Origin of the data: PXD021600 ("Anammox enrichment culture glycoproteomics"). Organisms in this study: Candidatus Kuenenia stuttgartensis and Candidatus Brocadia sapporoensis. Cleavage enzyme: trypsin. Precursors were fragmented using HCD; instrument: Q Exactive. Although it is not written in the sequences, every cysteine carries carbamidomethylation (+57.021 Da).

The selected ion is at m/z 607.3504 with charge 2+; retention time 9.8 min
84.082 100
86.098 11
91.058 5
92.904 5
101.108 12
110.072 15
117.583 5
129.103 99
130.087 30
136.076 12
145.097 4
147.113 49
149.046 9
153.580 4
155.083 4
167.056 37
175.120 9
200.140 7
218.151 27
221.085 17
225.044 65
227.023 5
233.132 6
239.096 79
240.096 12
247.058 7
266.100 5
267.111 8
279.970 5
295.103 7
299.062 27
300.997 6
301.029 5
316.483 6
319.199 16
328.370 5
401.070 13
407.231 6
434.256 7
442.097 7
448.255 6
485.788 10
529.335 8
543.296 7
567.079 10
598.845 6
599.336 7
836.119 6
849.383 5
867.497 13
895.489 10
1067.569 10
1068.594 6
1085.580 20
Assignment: KDEGRVPITAK, 99%
Chemical formula: C52H92N16O17 | Backbone bonds with an ion: 6 of 10 | Measured neutral mass: 1212.686 Da | Residues whose order the peaks leave open: E3-V6, P7-I8
Peak labels:
K-NH3 immonium	84.082
L/I immonium	86.098
a(1)	101.108
y(1)-H2O	129.103
y(1)-NH3	130.087
y(1)	147.113
y(2)-H2O	200.140
y(2)	218.151
y(3)	319.199
b(8) 2+	448.255
y(9) 2+	485.788
y(5)	529.335
y(10) 2+	543.296
parent-NH3 2+	598.845
b(8)	895.489
b(10)	1067.569
y(10)	1085.580